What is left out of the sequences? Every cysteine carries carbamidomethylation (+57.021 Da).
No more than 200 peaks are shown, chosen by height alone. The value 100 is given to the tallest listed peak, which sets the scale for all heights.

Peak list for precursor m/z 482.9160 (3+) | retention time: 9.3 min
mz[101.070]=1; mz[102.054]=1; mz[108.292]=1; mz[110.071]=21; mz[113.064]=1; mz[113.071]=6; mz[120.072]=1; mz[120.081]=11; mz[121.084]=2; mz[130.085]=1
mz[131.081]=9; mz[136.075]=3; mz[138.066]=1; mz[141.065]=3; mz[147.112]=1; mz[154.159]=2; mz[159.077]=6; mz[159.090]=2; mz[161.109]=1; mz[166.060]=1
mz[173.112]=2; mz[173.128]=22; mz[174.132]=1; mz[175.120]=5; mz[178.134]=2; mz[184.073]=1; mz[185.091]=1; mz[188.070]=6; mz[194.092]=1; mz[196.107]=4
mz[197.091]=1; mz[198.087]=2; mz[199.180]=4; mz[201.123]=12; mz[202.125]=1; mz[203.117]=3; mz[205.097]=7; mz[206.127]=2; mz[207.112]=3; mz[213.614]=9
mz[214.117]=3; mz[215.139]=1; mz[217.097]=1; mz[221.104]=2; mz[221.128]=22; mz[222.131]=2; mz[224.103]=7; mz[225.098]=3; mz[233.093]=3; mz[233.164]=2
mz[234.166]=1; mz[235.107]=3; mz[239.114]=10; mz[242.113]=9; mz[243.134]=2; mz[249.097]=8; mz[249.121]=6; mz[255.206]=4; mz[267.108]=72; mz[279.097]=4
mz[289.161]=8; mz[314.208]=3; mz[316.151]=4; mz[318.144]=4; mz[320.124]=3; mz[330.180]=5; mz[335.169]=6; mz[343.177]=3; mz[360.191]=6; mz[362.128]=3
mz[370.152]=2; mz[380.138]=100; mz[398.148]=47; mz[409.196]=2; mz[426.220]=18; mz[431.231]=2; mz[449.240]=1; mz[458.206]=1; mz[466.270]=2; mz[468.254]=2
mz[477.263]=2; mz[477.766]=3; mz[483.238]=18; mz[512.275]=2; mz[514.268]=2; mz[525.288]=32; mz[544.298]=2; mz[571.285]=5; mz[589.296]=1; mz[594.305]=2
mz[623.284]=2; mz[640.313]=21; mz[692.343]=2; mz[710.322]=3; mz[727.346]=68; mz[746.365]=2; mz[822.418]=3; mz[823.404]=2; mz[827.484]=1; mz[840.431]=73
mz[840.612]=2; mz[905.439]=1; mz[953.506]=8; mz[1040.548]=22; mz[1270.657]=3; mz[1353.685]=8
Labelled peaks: 175.120 y1 +R; 289.161 y2 +N; 426.220 y3 +H; 213.614 y3^2; 525.288 y4 +V; 640.313 y5 +D; 727.346 y6 +S; 840.431 y7 +L; 953.506 y8 +I; 477.263 y8^2; 1040.548 y9 +S; 594.305 y10^2 +F; 159.077 b2 +GT; 409.196 y3-NH3; 205.097 y3-NH3^2; 623.284 y5-NH3; 710.322 y6-NH3; 822.418 y7-H2O; 823.404 y7-NH3; 468.254 y8-H2O^2; 1270.657 y11-H2O; 141.065 b2-H2O; 242.113 b3-H2O; 589.296 b6-H2O; 131.081 a2; 173.128 internal SI-CO; 201.123 internal SI; 207.112 internal FS-CO; 217.097 internal FS-H2O; 221.128 internal TF-CO; 235.107 internal FS; 249.121 internal TF; 314.208 internal SIL; 316.151 internal LSD; 449.240 internal TFSI; 110.071 imm. H; 120.081 imm. F; 121.084 imm. F iso1; 174.132 internal SI-CO iso1; 202.125 internal SI iso1; 214.117 y3^2 iso1; 222.131 internal TF-CO iso1
Interpretation: GTTFSILSDVHNR, high
Modifications: none; Molecular formula: C62H99N19O21; Explained intensity: 52%; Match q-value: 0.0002; Order not shown by the fragments: G1-T2

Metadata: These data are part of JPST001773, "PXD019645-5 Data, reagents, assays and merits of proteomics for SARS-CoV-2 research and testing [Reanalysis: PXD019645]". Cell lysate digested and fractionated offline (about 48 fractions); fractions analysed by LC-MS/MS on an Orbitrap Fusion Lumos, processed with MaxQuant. Digestion enzyme: trypsin. Source instrument: Orbitrap Fusion Lumos.